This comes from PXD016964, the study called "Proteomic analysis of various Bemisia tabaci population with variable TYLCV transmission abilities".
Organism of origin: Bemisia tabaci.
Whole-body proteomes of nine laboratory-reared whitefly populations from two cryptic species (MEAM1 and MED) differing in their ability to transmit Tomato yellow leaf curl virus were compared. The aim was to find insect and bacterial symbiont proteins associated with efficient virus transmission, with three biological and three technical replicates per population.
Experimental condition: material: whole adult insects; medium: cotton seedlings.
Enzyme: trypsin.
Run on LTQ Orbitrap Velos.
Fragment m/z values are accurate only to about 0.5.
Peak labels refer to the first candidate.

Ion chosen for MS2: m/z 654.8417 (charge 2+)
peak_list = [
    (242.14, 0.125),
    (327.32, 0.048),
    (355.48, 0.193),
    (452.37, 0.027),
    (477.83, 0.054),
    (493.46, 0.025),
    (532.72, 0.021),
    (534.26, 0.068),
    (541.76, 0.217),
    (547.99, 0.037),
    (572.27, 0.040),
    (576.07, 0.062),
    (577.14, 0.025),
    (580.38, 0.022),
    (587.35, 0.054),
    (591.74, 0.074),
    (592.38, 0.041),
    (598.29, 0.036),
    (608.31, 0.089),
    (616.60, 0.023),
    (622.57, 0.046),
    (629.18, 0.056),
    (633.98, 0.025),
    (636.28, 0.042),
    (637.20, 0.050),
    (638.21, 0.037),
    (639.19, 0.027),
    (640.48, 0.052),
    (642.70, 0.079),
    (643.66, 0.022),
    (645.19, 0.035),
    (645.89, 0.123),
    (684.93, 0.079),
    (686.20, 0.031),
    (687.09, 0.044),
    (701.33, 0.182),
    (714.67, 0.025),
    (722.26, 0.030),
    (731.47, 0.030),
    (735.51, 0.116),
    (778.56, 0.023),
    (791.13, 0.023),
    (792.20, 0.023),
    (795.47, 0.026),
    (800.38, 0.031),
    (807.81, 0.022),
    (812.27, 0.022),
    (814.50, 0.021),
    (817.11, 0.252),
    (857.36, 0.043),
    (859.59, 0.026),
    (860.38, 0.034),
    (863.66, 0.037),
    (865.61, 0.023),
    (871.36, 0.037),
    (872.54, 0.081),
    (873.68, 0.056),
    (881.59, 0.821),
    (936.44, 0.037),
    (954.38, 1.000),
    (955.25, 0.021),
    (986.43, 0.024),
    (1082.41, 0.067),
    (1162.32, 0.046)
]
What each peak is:
242.14 b2
327.32 a3
355.48 b3
452.37 b4
587.35 y5
608.31 b6
645.89 p-H2O^2
701.33 y6
722.26 b7
800.38 y7
857.36 y8
936.44 y9-H2O
954.38 y9
955.25 y9 isotope
First choice: [Acetyl]-AQIPGVNPDDIK [confident, 99%]
Modifications: acetylation on the N-terminus; Mass error: -2.5 ppm; From protein: Mitochondrial import inner membrane translocase subunit (BEMITA_LOCUS6196, A0A9P0A8S4); Location: 2-13; Organism: Bemisia tabaci